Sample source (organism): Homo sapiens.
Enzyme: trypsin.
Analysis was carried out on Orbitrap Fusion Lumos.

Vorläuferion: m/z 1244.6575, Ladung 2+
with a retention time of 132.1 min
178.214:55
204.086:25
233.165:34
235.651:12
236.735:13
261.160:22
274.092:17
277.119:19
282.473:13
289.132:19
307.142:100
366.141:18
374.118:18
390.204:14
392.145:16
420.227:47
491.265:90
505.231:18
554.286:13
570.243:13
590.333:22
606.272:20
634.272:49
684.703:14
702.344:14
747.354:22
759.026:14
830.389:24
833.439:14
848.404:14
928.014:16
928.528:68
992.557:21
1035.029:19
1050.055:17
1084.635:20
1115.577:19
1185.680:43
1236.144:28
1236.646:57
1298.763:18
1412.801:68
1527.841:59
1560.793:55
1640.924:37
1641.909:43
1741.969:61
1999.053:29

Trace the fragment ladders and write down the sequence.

Neutral precursor mass: 2487.300 Da, from m/z 1244.6575 at charge 2+.

With water plus a proton (19.018) as the starting point, the y ladder from the C-terminus reads:
y2 307.142: +288.124 = possibly C(+57.02) + K (order not shown)
y3 420.227: +113.085 = L/I
y4 491.265: +71.038 = A
y5 590.333: +99.068 = V
y? 928.528: +338.195 = a stretch that the mass alone does not identify
y? 1084.635: +156.107 = R
y? 1185.680: +101.045 = T
y? 1298.763: +113.083 = L/I
y? 1412.801: +114.038 = N
y? 1527.841: +115.040 = D
y? 1640.924: +113.083 = L/I
y? 1741.969: +101.045 = T
Going from the last y ion to the whole peptide (MH+): 746.34 = a stretch that the mass alone does not identify

b series read N-terminus first; origin at a proton (1.007):
b2 261.160: +260.153 = possibly F + L/I (order not shown)
b3 390.204: +129.044 = E
b4 505.231: +115.027 = D
b5 634.272: +129.041 = E
b6 747.354: +113.082 = L/I
b7 848.404: +101.050 = T
b? 1560.793: +712.389 = a stretch that the mass alone does not identify

The steps fix [gap 260.153]EDELTLDNLTR[gap 338.195]VAL[gap 288.124], where a mass stands for residues that they leave open. L stands for leucine or isoleucine, which have the same mass.

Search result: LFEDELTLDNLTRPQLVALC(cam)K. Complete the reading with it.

260.153 = LF (calculated 260.152)
338.195 = PQL (calculated 338.195)
288.124 = C(cam)K (calculated 288.126)
Calculated mass 2487.304 Da; observed 2487.300 Da.

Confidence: 99%
Peak annotations: 307.142 y2, 491.265 y4, 928.528 y8, 1412.801 y12, 1741.969 y15, 1527.841 y13, 1236.646 precursor-17^2 iso1, 1560.793 b13, 634.272 b5, 420.227 y3, 1185.680 y10, 1640.924 y14, 233.165 a2, 1236.144 precursor-17^2, 830.389 b7-18, 261.160 b2, 747.354 b6, 590.333 y5, 992.557 y17^2, 1084.635 y9, 277.119 internal-FE, 289.132 y2-18, 505.231 b4, 374.118 internal-EDE, 1298.763 y11, 1050.055 y18^2, 928.014 y16^2, 392.145 internal-FED, 848.404 b7, 390.204 b3